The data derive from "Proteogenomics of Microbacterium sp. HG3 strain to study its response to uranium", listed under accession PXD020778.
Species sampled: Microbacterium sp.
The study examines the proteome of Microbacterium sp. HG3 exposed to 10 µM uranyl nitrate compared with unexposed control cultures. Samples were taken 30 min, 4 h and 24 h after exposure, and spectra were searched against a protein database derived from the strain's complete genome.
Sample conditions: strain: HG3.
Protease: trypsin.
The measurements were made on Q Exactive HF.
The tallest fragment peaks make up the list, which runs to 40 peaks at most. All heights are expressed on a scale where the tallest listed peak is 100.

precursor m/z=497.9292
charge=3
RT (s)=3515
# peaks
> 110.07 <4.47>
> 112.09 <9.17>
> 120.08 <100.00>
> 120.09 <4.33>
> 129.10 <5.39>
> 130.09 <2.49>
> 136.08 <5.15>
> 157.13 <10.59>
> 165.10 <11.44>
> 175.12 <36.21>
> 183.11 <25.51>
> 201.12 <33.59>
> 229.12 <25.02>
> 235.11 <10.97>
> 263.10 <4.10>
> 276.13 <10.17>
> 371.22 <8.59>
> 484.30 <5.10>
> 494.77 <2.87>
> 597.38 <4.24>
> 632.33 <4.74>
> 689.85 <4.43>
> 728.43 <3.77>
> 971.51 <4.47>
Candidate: LDFQNEMLLGRR
Conf.: fairly confident
Modified residues: none
Molecular formula: C64H106N20O19S
Intensity explained: 79%
Backbone bonds with an ion: 4 of 11
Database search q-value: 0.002
Annotated peaks:
- 112.09: immonium R-NH3
- 120.08: immonium F
- 175.12: y1
- 201.12: a2
- 229.12: b2
- 235.11: int DF-CO
- 263.10: int DF
- 276.13: int FQ
- 371.22: y3-NH3
- 484.30: y4-NH3
- 494.77: y8++
- 597.38: y5-NH3
- 632.33: y10++
- 689.85: y11++
- 728.43: y6-NH3
- 971.51: y8-NH3